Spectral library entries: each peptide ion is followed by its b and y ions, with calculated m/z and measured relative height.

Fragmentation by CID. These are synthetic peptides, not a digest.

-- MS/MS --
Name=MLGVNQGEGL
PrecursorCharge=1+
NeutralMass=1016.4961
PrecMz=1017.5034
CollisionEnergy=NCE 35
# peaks
375.187 41 <y4>
401.222 55 <b4>
503.246 274 <y5>
515.265 110 <b5>
617.289 999 <y6>
643.323 410 <b6>
700.345 164 <b7>
716.357 178 <y7>
773.379 794 <y8>
829.387 862 <b8>
886.463 698 <y9>

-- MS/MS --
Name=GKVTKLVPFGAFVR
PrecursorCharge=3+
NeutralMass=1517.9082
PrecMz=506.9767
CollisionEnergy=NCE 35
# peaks
175.119 30 <y1>
186.124 100 <b2>
246.650 10 <y4++>
257.671 20 <b5++>
274.187 20 <y2>
275.161 10 <y5++>
285.192 50 <b3>
314.213 20 <b6++>
348.695 10 <y6++>
363.747 170 <b7++>
386.240 70 <b4>
397.221 999 <y7++>
412.274 80 <b8++>
421.256 130 <y3>
446.756 60 <y8++>
485.808 230 <b9++>
492.293 140 <y4>
514.335 50 <b5>
549.314 519 <y5>
549.837 220 <b11++>
567.345 60 <y10++>
617.869 200 <y11++>
623.371 40 <b12++>
627.419 90 <b6>
667.403 629 <y12++>
672.906 40 <b13++>
696.383 210 <y6>
726.487 529 <b7>
793.436 539 <y7>
892.504 40 <y8>
1005.588 30 <y9>

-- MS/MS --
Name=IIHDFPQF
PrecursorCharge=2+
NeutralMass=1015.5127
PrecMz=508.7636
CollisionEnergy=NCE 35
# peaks
166.086 250 <y1>
294.145 40 <y2>
362.195 60 <b6++>
364.234 20 <b3>
391.198 240 <y3>
426.224 999 <b7++>
479.261 50 <b4>
538.266 30 <y4>
626.330 310 <b5>
723.382 90 <b6>
790.352 20 <y6>
851.441 689 <b7>